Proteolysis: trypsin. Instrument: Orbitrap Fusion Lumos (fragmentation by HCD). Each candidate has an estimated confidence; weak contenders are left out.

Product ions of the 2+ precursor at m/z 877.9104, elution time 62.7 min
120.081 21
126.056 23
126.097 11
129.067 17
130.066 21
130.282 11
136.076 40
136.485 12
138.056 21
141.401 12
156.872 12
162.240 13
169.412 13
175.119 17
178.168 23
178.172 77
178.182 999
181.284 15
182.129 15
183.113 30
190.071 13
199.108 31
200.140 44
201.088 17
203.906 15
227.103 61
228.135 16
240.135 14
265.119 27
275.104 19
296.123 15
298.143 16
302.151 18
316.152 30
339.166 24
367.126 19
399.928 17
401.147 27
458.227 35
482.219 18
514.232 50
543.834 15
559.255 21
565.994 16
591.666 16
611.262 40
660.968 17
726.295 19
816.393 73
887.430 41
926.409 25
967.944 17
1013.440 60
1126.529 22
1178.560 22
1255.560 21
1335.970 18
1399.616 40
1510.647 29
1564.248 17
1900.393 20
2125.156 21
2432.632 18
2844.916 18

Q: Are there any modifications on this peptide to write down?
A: Yes, modified as follows: carbamidomethylation on C14.

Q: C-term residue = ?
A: R = arginine.

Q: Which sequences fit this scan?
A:
#1 QVQGSEISSIDEFC(+57.02)R (almost certain)

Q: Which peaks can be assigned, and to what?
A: 175.119 y1, 482.219 y3, 611.262 y4, 726.295 y5, 926.409 y7, 1013.440 y8, 1126.529 y9, 1255.560 y10, 1399.616 y12, 228.135 b2, 1510.647 y13-NH3, 339.166 b3-NH3, 200.140 a2, 120.081 imm(F)

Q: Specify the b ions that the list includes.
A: b2.

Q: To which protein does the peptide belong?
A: Vacuolar protein sorting-associated protein 28 homolog (VPS28, Q9UK41, Homo sapiens), residues 83 to 97 (other genes whose proteins hold it: 2).

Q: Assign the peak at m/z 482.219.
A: Assignment for m/z 482.219: y3, i.e. the last 3 residues (FCR), charge 1+.

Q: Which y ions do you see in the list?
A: y1, y3, y4, y5, y7, y8, y9, y10 and y12.